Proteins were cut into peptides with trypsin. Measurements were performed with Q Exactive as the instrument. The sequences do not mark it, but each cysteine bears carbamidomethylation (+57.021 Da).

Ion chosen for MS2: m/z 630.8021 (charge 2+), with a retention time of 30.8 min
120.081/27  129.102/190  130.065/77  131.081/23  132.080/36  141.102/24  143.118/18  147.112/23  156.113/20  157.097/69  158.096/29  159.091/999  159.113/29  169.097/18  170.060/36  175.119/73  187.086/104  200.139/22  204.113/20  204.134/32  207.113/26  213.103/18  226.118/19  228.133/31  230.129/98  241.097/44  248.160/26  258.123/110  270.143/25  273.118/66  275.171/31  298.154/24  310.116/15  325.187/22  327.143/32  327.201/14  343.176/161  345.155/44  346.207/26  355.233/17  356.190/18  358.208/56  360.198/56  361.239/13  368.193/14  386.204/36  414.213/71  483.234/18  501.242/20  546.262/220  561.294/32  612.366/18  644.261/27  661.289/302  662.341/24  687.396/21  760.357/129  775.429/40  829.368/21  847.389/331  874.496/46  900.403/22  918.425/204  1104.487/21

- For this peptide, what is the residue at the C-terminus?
  The residue is arginine (R).

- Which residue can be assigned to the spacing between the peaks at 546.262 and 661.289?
  The residue mass of asparagine (N) with deamidation is 115.027, which matches the gap of 115.027.

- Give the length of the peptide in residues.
  12 residues long.

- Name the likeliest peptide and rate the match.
  GVWASVN(+0.98)GEGQR
Match confidence: confident

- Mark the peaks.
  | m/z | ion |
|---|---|
| 129.102 | a2+ |
| 157.097 | b2+ |
| 159.091 | Imm-W |
| 175.119 | y1+ |
| 230.129 | int. WA-CO |
| 258.123 | int. WA |
| 327.143 | int. WAS-H2O |
| 343.176 | b3+ |
| 345.155 | int. WAS |
| 360.198 | y3+ |
| 414.213 | b4+ |
| 483.234 | b5-H2O+ |
| 501.242 | b5+ |
| 546.262 | y5+ |
| 644.261 | y6-NH3+ |
| 661.289 | y6+ |
| 760.357 | y7+ |
| 847.389 | y8+ |
| 918.425 | y9+ |